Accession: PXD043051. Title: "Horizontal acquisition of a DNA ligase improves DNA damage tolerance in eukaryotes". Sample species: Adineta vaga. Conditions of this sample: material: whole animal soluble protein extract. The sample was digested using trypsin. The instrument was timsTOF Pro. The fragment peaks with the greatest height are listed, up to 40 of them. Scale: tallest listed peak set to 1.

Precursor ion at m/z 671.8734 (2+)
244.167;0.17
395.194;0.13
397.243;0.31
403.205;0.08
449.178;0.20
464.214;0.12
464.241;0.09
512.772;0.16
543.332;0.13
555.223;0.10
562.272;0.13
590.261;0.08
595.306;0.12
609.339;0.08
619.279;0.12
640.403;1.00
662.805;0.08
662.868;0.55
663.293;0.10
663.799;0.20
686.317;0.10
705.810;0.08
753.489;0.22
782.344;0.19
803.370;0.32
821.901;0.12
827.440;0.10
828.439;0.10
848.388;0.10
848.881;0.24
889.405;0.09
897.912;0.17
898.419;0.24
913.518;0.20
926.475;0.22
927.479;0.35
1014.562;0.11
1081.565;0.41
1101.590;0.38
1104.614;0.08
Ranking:
  QLSTC[+57.0215]LPSIVPK	confident
Mass error: -0.3 ppm; Share of listed intensity explained: 45%; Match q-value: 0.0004; Neutral mass: 1341.732 Da
What each peak is: y_2 244.167, y_6 640.403, y_7 753.489, y_8 913.518, y_9 1014.562, y_10 1101.590, b_5 590.261, b_6-NH3 686.317, b_10-H2O 1081.565, precursor-H2O 2+ 662.868, int PSIV 397.243